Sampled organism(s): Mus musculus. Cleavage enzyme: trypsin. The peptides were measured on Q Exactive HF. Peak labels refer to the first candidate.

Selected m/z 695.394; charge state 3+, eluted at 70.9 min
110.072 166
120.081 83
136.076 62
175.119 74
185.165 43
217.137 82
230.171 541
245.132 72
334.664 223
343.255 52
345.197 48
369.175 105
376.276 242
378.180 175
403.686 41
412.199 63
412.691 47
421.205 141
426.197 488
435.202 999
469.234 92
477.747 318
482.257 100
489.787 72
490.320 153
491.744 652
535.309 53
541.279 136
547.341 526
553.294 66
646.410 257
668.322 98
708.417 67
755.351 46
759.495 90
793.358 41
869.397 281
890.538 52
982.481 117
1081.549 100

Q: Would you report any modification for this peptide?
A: Yes, modified as follows: a TMT 6/10/11-plex tag on the N-terminus and a TMT 6/10/11-plex tag on K15.

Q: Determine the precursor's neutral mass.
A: The expression (m/z − 1.00728) × 3 evaluates to 2083.160 Da.

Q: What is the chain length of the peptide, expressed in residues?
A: Length: 15 residues.

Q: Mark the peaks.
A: y1 376.276; y2 490.320; y3 547.341; y4 646.410; y5 759.495; y6 890.538; b1 345.197; b2 482.257; b3 553.294; b4 668.322; b4^2 334.664; b5 755.351; b5^2 378.180; b6 869.397; b6^2 435.202; b7 982.481; b7^2 491.744; b8 1081.549; b8^2 541.279; b5-18^2 369.175; b6-18^2 426.197; IM-28 internal 217.137; IM internal 245.132; imm H 110.072; tag ion 230.171

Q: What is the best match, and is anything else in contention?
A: [TMT6plex]-DHADSNIVIMLVGNK[TMT6plex] (0.99)

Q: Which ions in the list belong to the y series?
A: y1, y2, y3, y4, y5 and y6.

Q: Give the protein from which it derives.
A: Ras-related protein Rab-11B (Rab11b, P46638), residues 111 to 125 (shared; other genes: 1).

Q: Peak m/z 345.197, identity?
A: m/z 345.197 is identified as b1, representing the first residue (D), charge 1+.

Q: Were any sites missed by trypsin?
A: Count: 0.